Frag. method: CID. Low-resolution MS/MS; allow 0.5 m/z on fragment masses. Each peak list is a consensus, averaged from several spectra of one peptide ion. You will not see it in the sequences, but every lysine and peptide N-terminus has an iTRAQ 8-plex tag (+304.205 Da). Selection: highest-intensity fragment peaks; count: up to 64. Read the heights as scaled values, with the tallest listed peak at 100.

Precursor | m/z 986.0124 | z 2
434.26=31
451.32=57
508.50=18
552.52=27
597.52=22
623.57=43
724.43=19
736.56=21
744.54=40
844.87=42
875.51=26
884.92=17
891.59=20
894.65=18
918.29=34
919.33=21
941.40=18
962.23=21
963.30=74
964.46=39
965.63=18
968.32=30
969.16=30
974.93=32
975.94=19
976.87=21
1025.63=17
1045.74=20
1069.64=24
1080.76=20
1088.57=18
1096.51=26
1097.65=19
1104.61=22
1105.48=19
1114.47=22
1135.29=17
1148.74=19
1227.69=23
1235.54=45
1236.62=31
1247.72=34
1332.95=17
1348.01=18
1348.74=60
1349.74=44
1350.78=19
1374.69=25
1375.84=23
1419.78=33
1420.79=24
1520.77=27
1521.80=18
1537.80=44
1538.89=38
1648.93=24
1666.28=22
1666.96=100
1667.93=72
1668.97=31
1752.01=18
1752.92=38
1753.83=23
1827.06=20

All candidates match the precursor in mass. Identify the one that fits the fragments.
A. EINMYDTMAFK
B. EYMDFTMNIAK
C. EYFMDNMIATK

C: EYFMDNMIATK.

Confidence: secure
Ions assigned: {"1348.74": "b8", "451.32": "y1", "1235.54": "b7", "1349.74": "b8 iso1", "1537.80": "y10", "623.57": "y3", "744.54": "b3", "1538.89": "y10 iso1", "1419.78": "b9", "434.26": "b1", "1236.62": "b7 iso1", "552.52": "y2", "1520.77": "b10", "1096.51": "y7", "875.51": "b4", "1374.69": "y9", "1420.79": "b9 iso1", "1375.84": "y9 iso1", "1227.69": "y8", "597.52": "b2", "1104.61": "b6", "736.56": "y4", "1105.48": "b6 iso1", "1097.65": "y7 iso1", "1521.80": "b10 iso1"}